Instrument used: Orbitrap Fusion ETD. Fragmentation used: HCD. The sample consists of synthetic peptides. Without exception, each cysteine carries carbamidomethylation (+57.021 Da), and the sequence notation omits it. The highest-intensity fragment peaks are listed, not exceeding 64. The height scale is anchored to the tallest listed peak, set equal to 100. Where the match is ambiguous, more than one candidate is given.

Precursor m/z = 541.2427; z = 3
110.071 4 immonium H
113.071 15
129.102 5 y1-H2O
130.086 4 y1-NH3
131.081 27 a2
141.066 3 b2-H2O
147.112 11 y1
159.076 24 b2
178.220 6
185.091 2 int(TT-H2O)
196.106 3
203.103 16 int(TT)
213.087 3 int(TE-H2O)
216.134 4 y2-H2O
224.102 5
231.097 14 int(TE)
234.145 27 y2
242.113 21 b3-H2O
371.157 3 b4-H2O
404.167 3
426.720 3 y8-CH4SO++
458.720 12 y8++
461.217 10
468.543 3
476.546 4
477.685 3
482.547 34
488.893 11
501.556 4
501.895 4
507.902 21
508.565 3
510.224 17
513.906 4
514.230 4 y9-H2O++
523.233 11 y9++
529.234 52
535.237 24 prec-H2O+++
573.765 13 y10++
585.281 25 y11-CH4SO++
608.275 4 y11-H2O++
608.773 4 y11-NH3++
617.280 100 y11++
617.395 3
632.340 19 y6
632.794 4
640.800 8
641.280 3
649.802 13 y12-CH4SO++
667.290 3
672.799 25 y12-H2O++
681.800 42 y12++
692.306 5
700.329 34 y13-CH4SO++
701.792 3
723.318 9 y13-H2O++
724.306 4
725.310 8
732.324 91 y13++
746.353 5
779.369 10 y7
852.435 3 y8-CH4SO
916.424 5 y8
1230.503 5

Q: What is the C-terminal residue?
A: Lysine, written K.

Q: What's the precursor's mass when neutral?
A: 1620.706 Da [(m/z − 1.00728) × 3].

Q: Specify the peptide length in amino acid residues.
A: 15 amino acid residues.

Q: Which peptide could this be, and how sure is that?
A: GTTESTEHM[Oxidation]GQNVSK
Match probability: 99%

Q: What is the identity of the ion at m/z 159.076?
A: The peak at m/z 159.076 is b2: the first 2 residues (GT), charge 1+.

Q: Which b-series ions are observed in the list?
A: b2.

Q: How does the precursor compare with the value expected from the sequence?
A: Calculated m/z: 541.2423; error: +0.8 ppm.